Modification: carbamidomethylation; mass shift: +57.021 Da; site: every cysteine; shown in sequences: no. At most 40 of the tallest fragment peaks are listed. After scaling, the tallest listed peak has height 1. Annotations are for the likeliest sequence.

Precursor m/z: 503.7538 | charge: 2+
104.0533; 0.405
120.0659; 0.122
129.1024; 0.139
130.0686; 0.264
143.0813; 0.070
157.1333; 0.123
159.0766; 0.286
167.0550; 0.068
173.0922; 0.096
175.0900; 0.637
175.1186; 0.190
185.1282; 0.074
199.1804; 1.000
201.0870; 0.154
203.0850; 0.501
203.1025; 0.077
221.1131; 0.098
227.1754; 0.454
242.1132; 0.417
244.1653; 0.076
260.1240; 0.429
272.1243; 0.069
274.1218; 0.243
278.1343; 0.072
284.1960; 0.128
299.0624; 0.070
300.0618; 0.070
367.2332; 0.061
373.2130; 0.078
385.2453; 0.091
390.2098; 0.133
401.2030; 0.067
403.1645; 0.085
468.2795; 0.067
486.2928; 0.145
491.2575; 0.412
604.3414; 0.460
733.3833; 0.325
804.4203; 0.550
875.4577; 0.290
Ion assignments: a2 at 175.09 | y7 at 804.42 | b2 at 203.09 | y5 at 604.34 | y4 at 491.26 | immonium M at 104.05 | y6 at 733.38 | y8 at 875.46 | b3 at 274.12 | y1 at 175.12 | int. AE at 201.09 | y3 at 390.21 | int. AE-CO at 173.09 | b4 at 403.16 | int. AA at 143.08 | int. AAE at 272.12
Best match: MAAEITSQR - 0.99
Elemental formula: C40H71N13O15S; Theoretical neutral mass: 1005.4913 Da; Precursor error: +1.7 ppm; Matched intensity: 51%; Bond coverage: 7 of 8; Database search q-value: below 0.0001; Observed mass: 1005.493 Da; Order not fixed by the main ion series: S7-Q8

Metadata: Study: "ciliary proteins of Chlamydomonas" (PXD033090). The sample analysed here came from Chlamydomonas reinhardtii. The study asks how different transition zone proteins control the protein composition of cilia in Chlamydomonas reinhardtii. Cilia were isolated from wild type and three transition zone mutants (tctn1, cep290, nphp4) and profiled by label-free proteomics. Sample details: strain: 21gr (CC-1690, mt+); genotype: wild type; material: cilia. Proteolysis was carried out with trypsin. Acquisition: HCD on Q Exactive HF.